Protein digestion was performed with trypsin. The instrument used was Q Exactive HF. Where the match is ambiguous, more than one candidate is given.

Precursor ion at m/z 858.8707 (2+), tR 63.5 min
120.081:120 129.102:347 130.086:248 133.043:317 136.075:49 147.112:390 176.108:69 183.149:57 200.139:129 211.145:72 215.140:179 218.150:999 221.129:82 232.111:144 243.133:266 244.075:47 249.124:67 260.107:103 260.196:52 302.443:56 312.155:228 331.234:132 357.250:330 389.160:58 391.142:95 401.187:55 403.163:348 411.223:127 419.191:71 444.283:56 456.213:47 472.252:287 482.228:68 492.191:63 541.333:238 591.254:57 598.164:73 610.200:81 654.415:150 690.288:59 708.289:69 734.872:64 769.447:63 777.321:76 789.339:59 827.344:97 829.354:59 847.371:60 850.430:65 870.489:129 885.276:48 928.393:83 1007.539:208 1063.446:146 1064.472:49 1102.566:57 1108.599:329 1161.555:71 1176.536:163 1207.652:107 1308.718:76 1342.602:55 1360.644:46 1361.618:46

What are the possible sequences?
IEC[Carbamidomethyl]VSAETTEDC[Trioxidation]IAK
P(correct): 90%
Other candidates: none

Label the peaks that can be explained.
y1-H2O at 129.102, y1-NH3 at 130.086, C(cam) immonium at 133.043, y1 at 147.112, y2-H2O at 200.139, a2 at 215.140, y2 at 218.150, b2 at 243.133, y3 at 331.234, b3 at 403.163, y4 at 482.228, y6-H2O at 708.289, b7 at 789.339, y7 at 827.344, y8 at 928.393

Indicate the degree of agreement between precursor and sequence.
Since the calculated m/z is 858.8688, the error works out to +2.2 ppm.

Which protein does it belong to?
Serotransferrin (TF, P02787), residues 385 to 399.

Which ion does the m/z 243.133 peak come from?
The signal at m/z 243.133 is annotated b2: the first 2 residues (IE), charge 1+.